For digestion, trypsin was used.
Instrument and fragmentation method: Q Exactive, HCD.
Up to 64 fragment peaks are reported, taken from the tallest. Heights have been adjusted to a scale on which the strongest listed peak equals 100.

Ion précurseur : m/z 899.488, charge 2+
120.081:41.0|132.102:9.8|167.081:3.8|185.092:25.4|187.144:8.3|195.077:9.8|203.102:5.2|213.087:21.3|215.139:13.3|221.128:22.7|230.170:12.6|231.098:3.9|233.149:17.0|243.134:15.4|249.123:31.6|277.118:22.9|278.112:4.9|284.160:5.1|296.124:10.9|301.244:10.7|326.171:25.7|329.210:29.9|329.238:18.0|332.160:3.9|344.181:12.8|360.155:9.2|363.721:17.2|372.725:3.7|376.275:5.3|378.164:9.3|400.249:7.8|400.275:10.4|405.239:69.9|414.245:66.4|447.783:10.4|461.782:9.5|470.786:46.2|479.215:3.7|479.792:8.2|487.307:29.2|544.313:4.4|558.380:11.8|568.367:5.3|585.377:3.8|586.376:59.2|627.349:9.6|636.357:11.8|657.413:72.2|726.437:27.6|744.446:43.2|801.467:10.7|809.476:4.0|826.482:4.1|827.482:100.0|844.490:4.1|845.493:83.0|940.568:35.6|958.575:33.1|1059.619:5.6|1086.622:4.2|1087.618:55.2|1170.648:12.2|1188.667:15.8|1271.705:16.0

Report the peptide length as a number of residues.
Number of residues: 15.

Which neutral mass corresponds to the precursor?
1796.961 Da, found by subtracting 1.00728 from the m/z and multiplying the difference by 2.

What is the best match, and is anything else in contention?
[TMT6plex]-VASVASTLETTFETI (0.99)

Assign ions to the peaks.
827.482 → b7-H2O
845.493 → b7
657.413 → b5
586.376 → b4
1087.618 → b9
744.446 → b6
120.081 → F immonium
940.568 → b8-H2O
958.575 → b8
249.123 → int(TF)
487.307 → b3
726.437 → b6-H2O
185.092 → int(TT-H2O)
277.118 → int(FE)
221.128 → int(TF-CO)
213.087 → int(ET-H2O)
329.238 → b1
233.149 → y2
1271.705 → b11-H2O
1188.667 → b10
243.134 → int(LE)
215.139 → y2-H2O
344.181 → y3-H2O
230.170 → whole tag
1170.648 → b10-H2O
558.380 → a4
301.244 → a1
400.275 → b2
132.102 → y1
378.164 → int(TFE)
360.155 → int(TFE-H2O)
1059.619 → a9
568.367 → b4-H2O
203.102 → int(TT)
231.098 → int(ET)
479.215 → int(ETTF)

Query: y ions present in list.
y1 and y2.

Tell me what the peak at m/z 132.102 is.
mz=132.102; ion=y1; description=the last residue (I), charge 1+

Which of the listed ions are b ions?
b1, b2, b3, b4, b5, b6, b7, b8, b9 and b10.